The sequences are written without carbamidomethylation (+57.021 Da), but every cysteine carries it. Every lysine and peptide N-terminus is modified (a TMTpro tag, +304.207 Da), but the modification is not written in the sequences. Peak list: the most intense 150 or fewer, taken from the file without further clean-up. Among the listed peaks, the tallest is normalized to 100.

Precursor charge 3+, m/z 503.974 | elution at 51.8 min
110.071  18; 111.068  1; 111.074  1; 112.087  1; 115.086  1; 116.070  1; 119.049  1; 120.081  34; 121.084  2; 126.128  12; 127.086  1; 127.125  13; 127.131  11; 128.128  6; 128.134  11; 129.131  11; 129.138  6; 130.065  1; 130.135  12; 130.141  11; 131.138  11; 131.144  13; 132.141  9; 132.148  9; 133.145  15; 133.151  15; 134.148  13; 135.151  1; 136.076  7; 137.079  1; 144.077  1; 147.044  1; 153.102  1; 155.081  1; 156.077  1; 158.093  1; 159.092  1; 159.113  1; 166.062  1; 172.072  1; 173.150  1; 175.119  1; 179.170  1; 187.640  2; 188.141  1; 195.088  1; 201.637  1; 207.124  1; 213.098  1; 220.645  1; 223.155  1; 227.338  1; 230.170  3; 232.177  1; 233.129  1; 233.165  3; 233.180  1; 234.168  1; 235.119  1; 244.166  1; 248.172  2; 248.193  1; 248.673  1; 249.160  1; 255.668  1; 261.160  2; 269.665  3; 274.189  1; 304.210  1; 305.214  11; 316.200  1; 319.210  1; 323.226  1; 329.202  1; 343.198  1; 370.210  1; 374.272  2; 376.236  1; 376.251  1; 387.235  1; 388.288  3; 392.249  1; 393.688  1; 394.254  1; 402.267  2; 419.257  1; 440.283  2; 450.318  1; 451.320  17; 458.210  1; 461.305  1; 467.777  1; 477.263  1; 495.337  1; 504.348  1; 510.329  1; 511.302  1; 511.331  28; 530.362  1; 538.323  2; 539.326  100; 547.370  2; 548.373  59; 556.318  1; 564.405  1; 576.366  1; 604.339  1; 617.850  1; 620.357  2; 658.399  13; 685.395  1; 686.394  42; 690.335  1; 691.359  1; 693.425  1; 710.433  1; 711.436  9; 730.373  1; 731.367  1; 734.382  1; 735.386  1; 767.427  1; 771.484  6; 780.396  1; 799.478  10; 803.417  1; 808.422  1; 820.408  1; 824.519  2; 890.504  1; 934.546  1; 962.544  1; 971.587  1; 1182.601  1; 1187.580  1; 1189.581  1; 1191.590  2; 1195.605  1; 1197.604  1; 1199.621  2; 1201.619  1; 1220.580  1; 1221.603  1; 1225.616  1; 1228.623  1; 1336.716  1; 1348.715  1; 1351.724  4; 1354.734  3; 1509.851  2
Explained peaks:
ion	m/z
y1 +K	451.320
y2 +P	548.373
y3 +Y	711.436
y4 +L	824.519
y5 +F	971.587
b1 +P	402.267
b2 +H	539.326
b3 +F	686.394
b4 +L	799.478
b5 +Y	962.544
y2-H2O	530.362
y3-H2O	693.425
b2-H2O++	261.160
a1	374.272
a2	511.331
a3	658.399
a4	771.484
a5	934.546
immonium H	110.071
immonium F	120.081
immonium Y	136.076
whole tag	305.214
reporter	126.128
reporter	127.125
reporter	127.131
reporter	128.128
reporter	128.134
reporter	129.131
reporter	129.138
reporter	130.135
reporter	130.141
reporter	131.138
reporter	131.144
reporter	132.141
reporter	132.148
reporter	133.145
reporter	133.151
reporter	134.148
reporter	135.151
immonium H 13C	111.074
immonium F 13C	121.084
immonium Y 13C	137.079
Interpretation: PHFLYPK
Certainty: 99%
Mods: only the fixed ones
Formula: C62[13C]14H114N12[15N]4O15
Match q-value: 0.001
Protein match: Clusterin (Clu, P05371)
Location: 215-221
Taxon: Rattus norvegicus
Observed mass: 1508.900 Da
Residues whose order the peaks leave open: none

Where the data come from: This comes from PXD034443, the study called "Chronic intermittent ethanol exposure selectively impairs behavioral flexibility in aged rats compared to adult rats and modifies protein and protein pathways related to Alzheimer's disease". Sample from Rattus norvegicus. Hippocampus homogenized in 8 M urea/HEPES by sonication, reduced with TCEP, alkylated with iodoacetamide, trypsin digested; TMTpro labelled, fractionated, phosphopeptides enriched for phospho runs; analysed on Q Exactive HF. Sample conditions: material: hippocampus; time: young adult (8 weeks old at start); tmt mix: ethanol gavage and water gavage rats; fraction: 21. Protease used: trypsin. The mass spectrometer used for acquisition was Q Exactive HF.